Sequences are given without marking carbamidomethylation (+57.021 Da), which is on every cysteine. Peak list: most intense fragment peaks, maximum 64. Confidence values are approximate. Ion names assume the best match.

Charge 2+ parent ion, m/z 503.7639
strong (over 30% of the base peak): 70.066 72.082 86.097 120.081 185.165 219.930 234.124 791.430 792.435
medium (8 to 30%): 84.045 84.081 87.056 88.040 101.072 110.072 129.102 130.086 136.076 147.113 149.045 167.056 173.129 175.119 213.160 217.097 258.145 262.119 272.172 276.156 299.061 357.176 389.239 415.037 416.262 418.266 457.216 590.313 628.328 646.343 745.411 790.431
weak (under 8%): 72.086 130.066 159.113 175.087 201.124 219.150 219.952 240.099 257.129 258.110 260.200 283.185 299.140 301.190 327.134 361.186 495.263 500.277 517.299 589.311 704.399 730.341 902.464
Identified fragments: 147.113 = y1 | 276.156 = y2 | 389.239 = y3 | 517.299 = y4 | 646.343 = y5 | 745.411 = y6 | 262.119 = b2 | 361.186 = b3 | 129.102 = y1-18 | 130.086 = y1-17 | 258.145 = y2-18 | 500.277 = y4-17 | 628.328 = y5-18 | 87.056 = a1 | 234.124 = a2 | 240.099 = internal EQ-18 | 258.110 = internal EQ | 357.176 = internal VEQ | 72.082 = imm(V) | 84.045 = imm(E-18) | 84.081 = imm(K-17) | 86.097 = imm(L/I) | 101.072 = imm(Q) | 120.081 = imm(F)
Candidate peptides:
  NFVEQLEK (confidence 99%)
Formula: C45H71N11O15
Intensity explained: 50%
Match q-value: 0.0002
Measured neutral mass: 1005.513 Da

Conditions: Origin (species): Drosophila melanogaster. Experimental condition: material: flight muscle. Cleavage enzyme: trypsin. Instrument: Q Exactive HF (fragmentation by HCD).